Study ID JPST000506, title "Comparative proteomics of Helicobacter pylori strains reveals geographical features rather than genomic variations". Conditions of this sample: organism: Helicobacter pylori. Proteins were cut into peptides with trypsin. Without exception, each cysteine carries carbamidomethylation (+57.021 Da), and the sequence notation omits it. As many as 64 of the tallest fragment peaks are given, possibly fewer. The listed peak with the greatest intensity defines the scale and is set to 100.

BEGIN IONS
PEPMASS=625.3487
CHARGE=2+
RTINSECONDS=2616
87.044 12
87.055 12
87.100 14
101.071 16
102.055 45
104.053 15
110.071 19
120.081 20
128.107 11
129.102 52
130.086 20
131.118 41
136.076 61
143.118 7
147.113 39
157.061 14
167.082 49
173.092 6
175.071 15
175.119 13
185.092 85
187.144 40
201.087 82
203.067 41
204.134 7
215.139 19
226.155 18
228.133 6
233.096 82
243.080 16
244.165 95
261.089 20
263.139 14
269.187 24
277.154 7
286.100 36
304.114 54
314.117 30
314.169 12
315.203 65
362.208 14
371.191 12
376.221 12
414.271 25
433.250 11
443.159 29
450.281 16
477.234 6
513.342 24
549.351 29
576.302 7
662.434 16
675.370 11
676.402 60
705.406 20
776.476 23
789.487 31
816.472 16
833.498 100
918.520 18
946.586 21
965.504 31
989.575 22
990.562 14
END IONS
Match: SDTLGNLVFRK
Confidence in the match: 0.99
Modified residues: none
Calculated mass: 1248.6826 Da
Explained intensity: 28%
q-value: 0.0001
Source protein: Succinyl-CoA:3-ketoacid coenzyme A transferase subunit A (scoA, P56006)
Measured neutral mass: 1248.683 Da
Residues whose order the peaks leave open: S1-D2, F9-R10
Peak identities:
* 87.055 = immonium N
* 120.081 = immonium F
* 129.102 = y1-H2O
* 130.086 = y1-NH3
* 147.113 = y1
* 175.071 = a2
* 203.067 = b2
* 286.100 = b3-H2O
* 304.114 = b3
* 450.281 = y3
* 549.351 = y4
* 662.434 = y5
* 776.476 = y6
* 816.472 = y7-NH3
* 833.498 = y7
* 946.586 = y8